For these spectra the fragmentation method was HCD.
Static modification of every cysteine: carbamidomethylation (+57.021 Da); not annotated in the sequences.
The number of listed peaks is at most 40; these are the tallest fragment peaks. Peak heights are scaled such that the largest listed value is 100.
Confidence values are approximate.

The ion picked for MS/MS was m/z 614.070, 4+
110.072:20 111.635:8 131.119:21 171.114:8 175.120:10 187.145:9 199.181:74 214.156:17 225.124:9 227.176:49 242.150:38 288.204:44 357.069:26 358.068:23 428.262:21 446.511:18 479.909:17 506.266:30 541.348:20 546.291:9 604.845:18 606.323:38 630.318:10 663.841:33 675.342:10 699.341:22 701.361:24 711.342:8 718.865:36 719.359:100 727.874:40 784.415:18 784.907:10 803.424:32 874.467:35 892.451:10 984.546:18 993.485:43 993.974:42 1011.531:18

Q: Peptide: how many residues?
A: 21 amino acid residues.

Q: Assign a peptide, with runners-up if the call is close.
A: LLLQSDDTIQDSLHAKEEELR
Chance of being right: 99%
Close rivals: n/a

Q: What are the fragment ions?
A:
719.359: y(12)-17(2+)
199.181: a(2)
227.176: b(2)
288.204: y(2)
993.485: y(17)(2+)
727.874: y(12)(2+)
242.150: int LQ
606.323: y(10)(2+)
718.865: y(12)-18(2+)
874.467: y(7)
663.841: y(11)(2+)
803.424: y(6)
506.266: y(8)(2+)
110.072: immonium H
1011.531: y(8)
784.415: y(13)(2+)
214.156: int LQ-28
175.120: y(1)
892.451: y(15)(2+)
675.342: y(5)
546.291: y(4)

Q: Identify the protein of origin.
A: Outer dynein arm-docking complex subunit 3 (ODAD3, A5D8V7), residues 327 to 347.

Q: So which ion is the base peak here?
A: m/z 719.359 is due to y(12)-17(2+), that is, the last 12 residues (QDSLHAKEEELR), charge 2+ after loss of ammonia.

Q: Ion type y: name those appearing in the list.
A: y1, y2, y4, y5, y6, y7, y8, y10, y11, y12, y13, y15 and y17.

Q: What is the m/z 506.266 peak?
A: Assignment for m/z 506.266: y(8)(2+), i.e. the last 8 residues (HAKEEELR), charge 2+.